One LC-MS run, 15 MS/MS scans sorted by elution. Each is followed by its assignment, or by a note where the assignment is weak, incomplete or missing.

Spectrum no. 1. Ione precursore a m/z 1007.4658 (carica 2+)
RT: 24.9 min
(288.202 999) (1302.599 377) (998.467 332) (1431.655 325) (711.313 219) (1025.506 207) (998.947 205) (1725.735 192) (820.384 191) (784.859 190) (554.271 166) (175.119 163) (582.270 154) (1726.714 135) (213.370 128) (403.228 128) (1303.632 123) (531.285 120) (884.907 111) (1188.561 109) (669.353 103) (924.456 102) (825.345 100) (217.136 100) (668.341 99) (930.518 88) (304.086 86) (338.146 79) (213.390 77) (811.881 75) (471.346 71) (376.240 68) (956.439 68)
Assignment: IMEAHENYTQQHQDIR with an M+1 precursor
Conf.: 99%
Identified fragments: 288.202 y2 | 1302.599 y10 | 998.467 precursor-NH3 2+ | 1431.655 y11 | 711.313 b6 | 1025.506 y8 | 1725.735 b14 | 820.384 y13 2+ | 784.859 y12 2+ | 554.271 a5 | 175.119 y1 | 582.270 b5 | 403.228 y3 | 531.285 y4 | 884.907 y14 2+ | 1188.561 y9 | 924.456 y7 | 825.345 b7 | 217.136 a2 | 668.341 y5 | 338.146 int EAH | 811.881 y13-NH3 2+

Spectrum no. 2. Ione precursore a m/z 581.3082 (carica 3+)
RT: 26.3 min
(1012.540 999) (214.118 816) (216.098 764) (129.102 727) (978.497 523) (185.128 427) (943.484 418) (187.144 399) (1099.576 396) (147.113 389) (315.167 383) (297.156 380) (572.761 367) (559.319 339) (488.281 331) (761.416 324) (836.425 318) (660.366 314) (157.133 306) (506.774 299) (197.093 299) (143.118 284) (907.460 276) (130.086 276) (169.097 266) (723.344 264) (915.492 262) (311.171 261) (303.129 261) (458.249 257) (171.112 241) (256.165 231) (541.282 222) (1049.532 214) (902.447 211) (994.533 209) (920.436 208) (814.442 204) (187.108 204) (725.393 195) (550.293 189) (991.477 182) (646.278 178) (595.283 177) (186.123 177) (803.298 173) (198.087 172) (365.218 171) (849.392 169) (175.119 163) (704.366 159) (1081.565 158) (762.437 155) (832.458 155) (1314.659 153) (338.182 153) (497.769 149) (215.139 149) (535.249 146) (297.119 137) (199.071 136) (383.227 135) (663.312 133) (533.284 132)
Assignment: VNTISQSPT(-h2o)ATTAGQGVK
Conf.: 80%
Other candidates: VNTISQSPTAT(-h2o)TAGQGVK (confidence 5%)
The doubt is over which residue is modified.
Source protein: Enoyl-[acyl-carrier-protein] reductase [NADH] (SAMN05192540_3339, A0A1H4T2U1)
Protein positions: 189-206
Identified fragments for the leading candidate: 1012.540 y11 | 214.118 b2 | 216.098 int NT | 129.102 y1-H2O | 187.144 int TI-CO | 1099.576 y12 | 147.113 y1 | 315.167 b3 | 297.156 b3-H2O | 559.319 y6 | 488.281 y5 | 761.416 y8 | 660.366 y7 | 506.774 y11 2+ | 197.093 b2-NH3 | 130.086 y1-NH3 | 915.492 y10 | 303.129 int SQS | 458.249 y10 2+ | 541.282 y12-H2O 2+ | 994.533 y11-H2O | 814.442 y9-H2O | 550.293 y12 2+ | 186.123 a2 | 198.087 int NT-H2O | 1081.565 y12-H2O | 832.458 y9 | 1314.659 y14 | 497.769 y11-H2O 2+ | 215.139 int TI

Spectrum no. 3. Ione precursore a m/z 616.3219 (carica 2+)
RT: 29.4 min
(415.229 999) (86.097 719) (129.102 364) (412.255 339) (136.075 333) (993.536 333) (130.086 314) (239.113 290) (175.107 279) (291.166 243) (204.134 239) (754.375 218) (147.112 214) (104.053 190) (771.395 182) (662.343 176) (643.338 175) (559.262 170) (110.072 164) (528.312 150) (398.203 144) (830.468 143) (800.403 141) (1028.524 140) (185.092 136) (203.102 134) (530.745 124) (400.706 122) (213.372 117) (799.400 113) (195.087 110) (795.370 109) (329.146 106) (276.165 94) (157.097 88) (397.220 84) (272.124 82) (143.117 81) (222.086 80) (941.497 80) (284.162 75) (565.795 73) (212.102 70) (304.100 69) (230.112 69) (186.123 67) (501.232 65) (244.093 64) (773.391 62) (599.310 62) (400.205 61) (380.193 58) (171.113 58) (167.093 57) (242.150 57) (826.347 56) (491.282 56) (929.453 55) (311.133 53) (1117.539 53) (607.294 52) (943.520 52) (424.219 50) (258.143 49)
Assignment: TTSGIQDIPNGK with an M+1 precursor
Conf.: 99%
Identified fragments: 415.229 y4 | 86.097 Imm-L/I | 129.102 y1-H2O | 130.086 y1-NH3 | 175.107 a2 | 204.134 y2 | 754.375 y7-NH3 | 147.112 y1 | 771.395 y7 | 643.338 y6 | 528.312 y5 | 398.203 y4-NH3 | 1028.524 y10 | 185.092 b2-H2O | 203.102 b2 | 329.146 b4-H2O | 397.220 y4-H2O | 272.124 b3-H2O | 143.117 int GI-CO | 941.497 y9 | 212.102 int PN | 186.123 y2-H2O | 244.093 int QD | 171.113 int GI | 242.150 int IQ | 258.143 int SGI

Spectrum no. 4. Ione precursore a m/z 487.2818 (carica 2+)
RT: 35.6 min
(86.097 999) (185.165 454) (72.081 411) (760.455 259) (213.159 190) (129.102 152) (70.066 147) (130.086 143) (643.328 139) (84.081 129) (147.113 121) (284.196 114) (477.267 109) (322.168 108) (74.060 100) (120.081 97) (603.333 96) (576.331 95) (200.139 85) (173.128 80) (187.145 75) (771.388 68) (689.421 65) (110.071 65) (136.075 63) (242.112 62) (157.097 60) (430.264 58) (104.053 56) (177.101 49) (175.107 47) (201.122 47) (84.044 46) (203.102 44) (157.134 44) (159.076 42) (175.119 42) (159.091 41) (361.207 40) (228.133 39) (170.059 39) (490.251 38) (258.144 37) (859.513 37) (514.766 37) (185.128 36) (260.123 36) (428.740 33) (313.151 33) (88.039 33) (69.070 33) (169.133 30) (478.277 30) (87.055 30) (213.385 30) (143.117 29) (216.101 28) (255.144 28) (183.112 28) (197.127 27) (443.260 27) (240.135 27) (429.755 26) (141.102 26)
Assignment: VGTIIEAE(me)K
Conf.: 70%
Identified fragments: 86.097 Imm-L/I | 72.081 Imm-V | 129.102 a2 | 130.086 y1-NH3 | 84.081 Imm-K-NH3 | 147.113 y1 | 74.060 Imm-T | 603.333 y5 | 157.097 b2 | 84.044 Imm-E-H2O | 361.207 y3 | 490.251 y4 | 258.144 b3 | 428.740 y8-H2O 2+ | 478.277 precursor-H2O 2+ | 240.135 b3-H2O

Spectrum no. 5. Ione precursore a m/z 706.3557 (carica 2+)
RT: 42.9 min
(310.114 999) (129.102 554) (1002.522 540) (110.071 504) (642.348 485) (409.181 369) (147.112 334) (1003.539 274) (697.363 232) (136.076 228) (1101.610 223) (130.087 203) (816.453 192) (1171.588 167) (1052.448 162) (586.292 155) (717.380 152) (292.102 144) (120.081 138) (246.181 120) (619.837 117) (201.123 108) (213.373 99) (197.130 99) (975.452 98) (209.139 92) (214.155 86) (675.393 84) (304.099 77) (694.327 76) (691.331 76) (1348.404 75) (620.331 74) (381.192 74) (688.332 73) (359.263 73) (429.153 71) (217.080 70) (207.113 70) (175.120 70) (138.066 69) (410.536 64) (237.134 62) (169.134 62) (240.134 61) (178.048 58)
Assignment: DGHVWVNDEIVK with an M+1 precursor
Conf.: 99%
Identified fragments: 310.114 b3 | 129.102 y1-H2O | 1002.522 y8 | 110.071 Imm-H | 409.181 b4 | 147.112 y1 | 1101.610 y9 | 130.087 y1-NH3 | 816.453 y7 | 1052.448 b9 | 717.380 y6 | 292.102 b3-H2O | 246.181 y2 | 619.837 y10 2+ | 209.139 int HV-CO | 694.327 b6 | 359.263 y3 | 237.134 int HV

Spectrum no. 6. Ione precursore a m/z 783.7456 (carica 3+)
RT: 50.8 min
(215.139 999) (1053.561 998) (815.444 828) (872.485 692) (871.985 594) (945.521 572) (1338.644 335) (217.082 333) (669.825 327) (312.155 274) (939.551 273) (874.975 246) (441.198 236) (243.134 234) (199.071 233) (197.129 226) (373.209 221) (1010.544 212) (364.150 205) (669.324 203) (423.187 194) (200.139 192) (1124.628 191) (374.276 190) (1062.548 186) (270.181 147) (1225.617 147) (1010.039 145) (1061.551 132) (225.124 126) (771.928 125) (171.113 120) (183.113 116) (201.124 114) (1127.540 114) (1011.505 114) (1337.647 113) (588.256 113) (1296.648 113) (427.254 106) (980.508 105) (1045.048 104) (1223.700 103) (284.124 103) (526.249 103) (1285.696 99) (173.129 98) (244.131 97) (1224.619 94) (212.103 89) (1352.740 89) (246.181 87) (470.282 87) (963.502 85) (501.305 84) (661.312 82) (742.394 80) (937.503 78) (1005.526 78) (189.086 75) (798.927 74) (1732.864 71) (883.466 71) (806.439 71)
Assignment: EISEFISTRPVTQEELDKVK with an M+1 precursor
Conf.: 90%
Identified fragments: 215.139 a2 | 1053.561 y18 2+ | 815.444 y14 2+ | 872.485 y15 2+ isotope | 871.985 y15 2+ | 945.521 y16 2+ | 217.082 int SE | 312.155 b3-H2O | 441.198 b4-H2O | 243.134 b2 | 199.071 int SE-H2O | 197.129 int PV | 1010.544 y17 2+ isotope | 364.150 int SEF | 374.276 y3 | 1010.039 y17 2+ | 225.124 b2-H2O | 771.928 y13 2+ | 183.113 int IS-H2O | 201.124 int IS | 1045.048 y18-NH3 2+ | 1285.696 y11 | 173.129 int IS-CO | 244.131 int DK | 246.181 y2 | 189.086 int ST | 806.439 y14-H2O 2+

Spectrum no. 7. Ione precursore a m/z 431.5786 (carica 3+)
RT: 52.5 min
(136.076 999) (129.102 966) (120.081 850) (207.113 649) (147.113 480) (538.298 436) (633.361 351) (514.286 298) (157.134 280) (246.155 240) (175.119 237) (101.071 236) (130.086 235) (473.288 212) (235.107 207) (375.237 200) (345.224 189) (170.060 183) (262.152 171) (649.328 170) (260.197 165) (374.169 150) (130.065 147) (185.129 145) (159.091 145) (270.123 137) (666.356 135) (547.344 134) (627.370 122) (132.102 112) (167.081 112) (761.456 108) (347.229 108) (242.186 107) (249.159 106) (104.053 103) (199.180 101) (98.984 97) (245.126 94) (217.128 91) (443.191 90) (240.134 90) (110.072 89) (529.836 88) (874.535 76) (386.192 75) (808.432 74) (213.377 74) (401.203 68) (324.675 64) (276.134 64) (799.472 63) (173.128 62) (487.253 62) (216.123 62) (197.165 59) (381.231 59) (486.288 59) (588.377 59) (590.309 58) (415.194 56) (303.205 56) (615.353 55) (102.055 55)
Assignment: KEE(me)LLQYLSR
Conf.: 75%
Other candidates: KE(me)ELLQYLSR (confidence 15%)
The doubt is over which residue is modified.
Identified fragments for the leading candidate: 136.076 Imm-Y | 538.298 y4 | 514.286 b4 | 175.119 y1 | 101.071 Imm-Q | 375.237 y3 | 262.152 y2 | 649.328 y5-NH3 | 666.356 y5 | 627.370 b5 | 245.126 y2-NH3 | 240.134 b2-H2O | 386.192 int EE(me)L | 401.203 b3 | 324.675 y5-H2O 2+ | 102.055 Imm-E

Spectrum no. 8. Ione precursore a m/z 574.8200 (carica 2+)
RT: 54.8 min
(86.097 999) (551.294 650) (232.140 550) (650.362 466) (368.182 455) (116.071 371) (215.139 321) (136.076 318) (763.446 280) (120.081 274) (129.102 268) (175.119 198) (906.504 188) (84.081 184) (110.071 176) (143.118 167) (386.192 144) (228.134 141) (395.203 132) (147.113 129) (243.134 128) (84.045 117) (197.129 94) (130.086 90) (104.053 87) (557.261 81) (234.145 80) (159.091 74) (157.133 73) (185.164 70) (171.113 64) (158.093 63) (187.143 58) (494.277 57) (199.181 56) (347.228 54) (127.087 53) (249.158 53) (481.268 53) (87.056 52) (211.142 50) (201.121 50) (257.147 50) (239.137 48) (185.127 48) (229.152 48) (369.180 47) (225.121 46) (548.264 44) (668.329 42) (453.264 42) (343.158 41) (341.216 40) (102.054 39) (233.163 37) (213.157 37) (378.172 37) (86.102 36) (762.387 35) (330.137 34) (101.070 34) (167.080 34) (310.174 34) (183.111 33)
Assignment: ELE(me)LVGVGYR
Conf.: 90%
Identified fragments: 86.097 Imm-L/I | 551.294 y5 | 650.362 y6 | 368.182 b3-H2O | 215.139 a2 | 136.076 Imm-Y | 763.446 y7 | 175.119 y1 | 906.504 y8 | 386.192 b3 | 395.203 y3 | 243.134 b2 | 84.045 Imm-E-H2O | 158.093 y1-NH3 | 494.277 y4 | 481.268 b4-H2O | 257.147 int LE(me) | 239.137 int LE(me)-H2O | 225.121 b2-H2O | 102.054 a1

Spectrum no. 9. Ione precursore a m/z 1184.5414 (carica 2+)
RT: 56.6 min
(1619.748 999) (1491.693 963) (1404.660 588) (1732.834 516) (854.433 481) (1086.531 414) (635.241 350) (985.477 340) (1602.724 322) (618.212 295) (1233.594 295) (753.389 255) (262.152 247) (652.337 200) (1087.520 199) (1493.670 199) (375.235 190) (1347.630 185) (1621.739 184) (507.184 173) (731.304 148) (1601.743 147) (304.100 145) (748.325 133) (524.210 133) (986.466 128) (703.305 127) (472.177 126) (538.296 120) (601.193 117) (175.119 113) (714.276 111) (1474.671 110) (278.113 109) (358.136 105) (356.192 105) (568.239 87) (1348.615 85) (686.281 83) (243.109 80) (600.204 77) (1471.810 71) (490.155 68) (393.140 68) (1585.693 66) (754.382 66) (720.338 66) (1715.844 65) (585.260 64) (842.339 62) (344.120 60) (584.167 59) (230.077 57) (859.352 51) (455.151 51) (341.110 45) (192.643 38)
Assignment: YNDNQIQSGNFTMTTNYLSR with an M+1 precursor
Conf.: 99%
Identified fragments: 1619.748 y14 | 1491.693 y13 | 1404.660 y12 | 1732.834 y15 | 854.433 y7 | 1086.531 y9 | 635.241 b5 | 985.477 y8 | 1602.724 y14-NH3 | 618.212 b5-NH3 | 1233.594 y10 | 753.389 y6 | 262.152 y2 | 652.337 y5 | 375.235 y3 | 1347.630 y11 | 507.184 b4 | 731.304 b6-NH3 | 1601.743 y14-H2O | 748.325 b6 | 472.177 int NDNQ | 538.296 y4 | 175.119 y1 | 1474.671 y13-NH3 | 278.113 b2 | 358.136 int DNQ | 356.192 int NQI | 243.109 int NQ | 490.155 b4-NH3 | 393.140 b3 | 344.120 int NDN | 230.077 int ND | 859.352 b7-NH3

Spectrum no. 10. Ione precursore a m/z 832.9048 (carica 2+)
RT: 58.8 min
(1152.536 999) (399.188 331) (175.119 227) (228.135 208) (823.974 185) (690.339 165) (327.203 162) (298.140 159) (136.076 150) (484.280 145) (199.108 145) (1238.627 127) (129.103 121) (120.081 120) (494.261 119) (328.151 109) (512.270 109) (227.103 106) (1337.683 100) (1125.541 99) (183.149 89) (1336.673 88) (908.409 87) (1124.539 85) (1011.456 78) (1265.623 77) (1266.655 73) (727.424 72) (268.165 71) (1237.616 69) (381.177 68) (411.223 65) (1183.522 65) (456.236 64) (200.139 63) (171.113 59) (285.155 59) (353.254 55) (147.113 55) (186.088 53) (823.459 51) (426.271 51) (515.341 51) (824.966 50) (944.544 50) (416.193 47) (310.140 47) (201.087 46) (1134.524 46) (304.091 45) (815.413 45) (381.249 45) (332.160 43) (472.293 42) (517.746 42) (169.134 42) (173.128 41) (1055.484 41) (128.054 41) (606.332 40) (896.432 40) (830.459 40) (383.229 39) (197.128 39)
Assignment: TPEALPFSMPTTTDR with an M+1 precursor
Conf.: 99%
Identified fragments: 1152.536 y10 | 399.188 b4 | 175.119 y1 | 690.339 y6 | 298.140 int PEA | 484.280 a5 | 199.108 b2 | 120.081 Imm-F | 494.261 b5-H2O | 328.151 b3 | 512.270 b5 | 227.103 int PE | 908.409 y8 | 1265.623 y11 | 381.177 b4-H2O | 411.223 int PEAL | 171.113 a2 | 310.140 b3-H2O | 201.087 int EA | 1134.524 y10-H2O | 332.160 int PFS | 1055.484 y9

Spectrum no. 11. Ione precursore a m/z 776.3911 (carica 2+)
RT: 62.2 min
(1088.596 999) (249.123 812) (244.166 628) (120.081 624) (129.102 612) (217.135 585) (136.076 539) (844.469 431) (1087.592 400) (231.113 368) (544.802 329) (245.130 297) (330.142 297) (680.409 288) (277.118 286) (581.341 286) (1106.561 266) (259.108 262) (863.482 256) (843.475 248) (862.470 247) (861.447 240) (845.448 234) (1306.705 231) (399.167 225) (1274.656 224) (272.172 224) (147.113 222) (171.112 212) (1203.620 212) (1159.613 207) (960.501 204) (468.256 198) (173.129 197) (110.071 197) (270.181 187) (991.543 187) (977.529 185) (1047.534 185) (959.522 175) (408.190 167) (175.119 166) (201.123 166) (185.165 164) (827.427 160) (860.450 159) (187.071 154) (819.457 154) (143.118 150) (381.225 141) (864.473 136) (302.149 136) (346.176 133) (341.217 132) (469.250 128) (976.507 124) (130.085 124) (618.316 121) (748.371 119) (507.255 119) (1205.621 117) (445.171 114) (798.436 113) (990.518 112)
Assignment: EFADPFYVISHPK with an M+2 precursor
Conf.: 99%
Source protein: N-acyl homoserine lactonase family protein (V1I91_19280, A0ABU7J083)
Protein positions: 66-78
Identified fragments: 1088.596 y9 isotope | 249.123 a2 | 244.166 y2 | 120.081 Imm-F | 129.102 y1-H2O | 136.076 Imm-Y | 1087.592 y9 | 330.142 b3-H2O | 680.409 y6 | 277.118 b2 | 581.341 y5 | 259.108 b2-H2O | 843.475 y7 | 147.113 y1 | 468.256 y4 | 110.071 Imm-H | 408.190 int PFY | 381.225 y3 | 130.085 y1-NH3 | 445.171 b4-H2O

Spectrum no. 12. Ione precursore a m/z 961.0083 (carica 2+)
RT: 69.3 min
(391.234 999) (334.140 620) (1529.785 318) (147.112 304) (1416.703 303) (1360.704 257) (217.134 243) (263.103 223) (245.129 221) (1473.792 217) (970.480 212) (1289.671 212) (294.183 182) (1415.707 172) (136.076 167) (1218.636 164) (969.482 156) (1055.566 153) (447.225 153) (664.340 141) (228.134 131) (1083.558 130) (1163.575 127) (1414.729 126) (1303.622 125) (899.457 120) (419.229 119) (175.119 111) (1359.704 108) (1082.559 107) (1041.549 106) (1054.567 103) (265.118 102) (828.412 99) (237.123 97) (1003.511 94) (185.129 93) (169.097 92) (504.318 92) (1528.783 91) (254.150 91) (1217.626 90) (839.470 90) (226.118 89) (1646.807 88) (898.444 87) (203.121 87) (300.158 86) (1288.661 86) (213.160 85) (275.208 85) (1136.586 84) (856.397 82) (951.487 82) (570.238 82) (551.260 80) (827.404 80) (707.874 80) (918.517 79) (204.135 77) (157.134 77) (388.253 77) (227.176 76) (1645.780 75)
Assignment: FDAILAAYHDQGLIPFK with an M+2 precursor
Conf.: 99%
Identified fragments: 391.234 y3 | 334.140 b3 | 1529.785 b14 isotope | 147.112 y1 | 1416.703 b13 isotope | 1360.704 y12 isotope | 263.103 b2 | 1289.671 y11 isotope | 294.183 y2 | 1415.707 b13 | 136.076 Imm-Y | 1218.636 y10 isotope | 1055.566 y9 isotope | 447.225 b4 | 419.229 a4 | 1359.704 y12 | 1054.567 y9 | 504.318 y4 | 1528.783 b14 | 1217.626 y10 | 300.158 int DAI | 1288.661 y11 | 951.487 precursor-NH3 2+

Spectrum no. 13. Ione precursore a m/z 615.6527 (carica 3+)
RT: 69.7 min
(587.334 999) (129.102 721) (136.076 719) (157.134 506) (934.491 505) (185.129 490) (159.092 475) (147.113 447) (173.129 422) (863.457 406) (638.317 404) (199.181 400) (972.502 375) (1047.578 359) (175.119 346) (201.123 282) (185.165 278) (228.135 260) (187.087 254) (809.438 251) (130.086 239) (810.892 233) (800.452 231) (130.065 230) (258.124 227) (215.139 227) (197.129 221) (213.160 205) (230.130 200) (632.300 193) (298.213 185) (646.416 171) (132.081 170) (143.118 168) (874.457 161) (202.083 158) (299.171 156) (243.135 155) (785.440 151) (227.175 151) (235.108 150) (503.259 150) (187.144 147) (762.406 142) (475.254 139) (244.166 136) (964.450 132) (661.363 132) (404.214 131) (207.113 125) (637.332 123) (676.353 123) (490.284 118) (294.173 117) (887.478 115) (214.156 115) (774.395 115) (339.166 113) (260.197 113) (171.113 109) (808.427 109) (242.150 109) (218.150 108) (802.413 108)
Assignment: QLDFSKFDLIYAGAQ(deam)K
Conf.: 85%
Identified fragments: 129.102 y1-H2O | 136.076 Imm-Y | 147.113 y1 | 638.317 y6 | 130.086 y1-NH3 | 475.254 y5 | 964.450 b8-NH3 | 404.214 y4 | 214.156 a2 | 339.166 b3-H2O | 242.150 b2 | 802.413 y14 2+

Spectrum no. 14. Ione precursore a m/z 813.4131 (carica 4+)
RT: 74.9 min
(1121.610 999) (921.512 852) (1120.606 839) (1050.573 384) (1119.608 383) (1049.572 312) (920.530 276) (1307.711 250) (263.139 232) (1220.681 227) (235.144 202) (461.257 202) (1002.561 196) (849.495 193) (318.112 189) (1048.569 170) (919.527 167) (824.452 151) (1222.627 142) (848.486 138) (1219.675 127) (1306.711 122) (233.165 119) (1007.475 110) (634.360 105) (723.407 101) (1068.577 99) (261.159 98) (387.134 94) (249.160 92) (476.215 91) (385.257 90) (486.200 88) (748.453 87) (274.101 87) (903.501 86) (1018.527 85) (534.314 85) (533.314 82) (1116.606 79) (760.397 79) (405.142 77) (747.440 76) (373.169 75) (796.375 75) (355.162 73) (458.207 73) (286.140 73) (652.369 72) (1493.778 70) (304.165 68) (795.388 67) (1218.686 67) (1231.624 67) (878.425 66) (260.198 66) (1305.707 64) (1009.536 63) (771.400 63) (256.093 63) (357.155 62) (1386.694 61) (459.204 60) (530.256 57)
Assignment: VYLSDGNGDITINNKDLSVYFPTATLQYK with an M+1 precursor
Conf.: 50%
Other candidates: VYLSDGN(deam)GDITINNKDLSVYFPTATLQYK (confidence 30%)
Deamidation and a 13C precursor both add about 1 Da.
Identified fragments for the leading candidate: 921.512 y8 | 1050.573 y9-H2O | 263.139 b2 | 235.144 a2 | 461.257 y8 2+ | 824.452 y7 | 1222.627 y21 2+ | 634.360 y5-H2O | 723.407 y6 | 1068.577 y9 | 903.501 y8-H2O | 534.314 y4-H2O isotope | 533.314 y4-H2O | 286.140 int GDI | 652.369 y5 | 1231.624 y10

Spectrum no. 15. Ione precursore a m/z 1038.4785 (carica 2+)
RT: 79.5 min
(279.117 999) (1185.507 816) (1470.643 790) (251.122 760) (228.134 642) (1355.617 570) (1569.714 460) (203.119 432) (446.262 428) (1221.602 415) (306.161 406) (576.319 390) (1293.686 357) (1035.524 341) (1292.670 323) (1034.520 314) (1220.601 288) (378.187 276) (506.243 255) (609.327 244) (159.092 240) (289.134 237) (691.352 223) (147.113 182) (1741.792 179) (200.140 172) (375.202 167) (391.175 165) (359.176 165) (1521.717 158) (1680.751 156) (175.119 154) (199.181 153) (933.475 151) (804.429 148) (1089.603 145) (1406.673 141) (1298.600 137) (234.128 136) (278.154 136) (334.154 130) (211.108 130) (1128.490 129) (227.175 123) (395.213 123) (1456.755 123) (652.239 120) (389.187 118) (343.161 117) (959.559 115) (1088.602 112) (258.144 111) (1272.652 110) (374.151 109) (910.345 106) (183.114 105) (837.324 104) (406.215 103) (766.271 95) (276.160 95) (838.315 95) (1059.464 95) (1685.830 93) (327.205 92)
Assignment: WFGYDNAWTEIDGLQMK with an M+2 precursor
Conf.: 50%
Other candidates: WFGYDN(deam)AWTEIDGLQMK with an M+1 precursor (confidence 50%)
Deamidation and a 13C precursor both add about 1 Da.
Identified fragments for the leading candidate: 1221.602 y10 isotope | 306.161 a2 | 576.319 y5 | 1035.524 y9 isotope | 1034.520 y9 | 1220.601 y10 | 159.092 Imm-W | 691.352 y6 | 147.113 y1 | 391.175 b3 | 933.475 y8 | 804.429 y7 | 278.154 y2 | 334.154 b2 | 389.187 y3-NH3 | 837.324 b7-NH3 | 406.215 y3

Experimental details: Source organism: Maribacter sp. MAR_2009_72. The study asks how particle-associated Maribacter strains degrade laminarin without a canonical polysaccharide utilization locus. Maribacter sp. MAR_2009_72 was grown on limiting casamino acids alone or with added laminarin, glucose or galactose, in triplicate cultures, and whole-cell proteomes were compared. Sample conditions: strain: MAR_2009_72 (DSM 29384); material: cells; medium: HaHa_100V with 0.3 g/L casamino acids; treatment: galactose; dose: 2 g/L; time: harvest at OD600 0.25. Protease for the digest: trypsin. Fragment spectra were generated by HCD and measured on Q Exactive HF.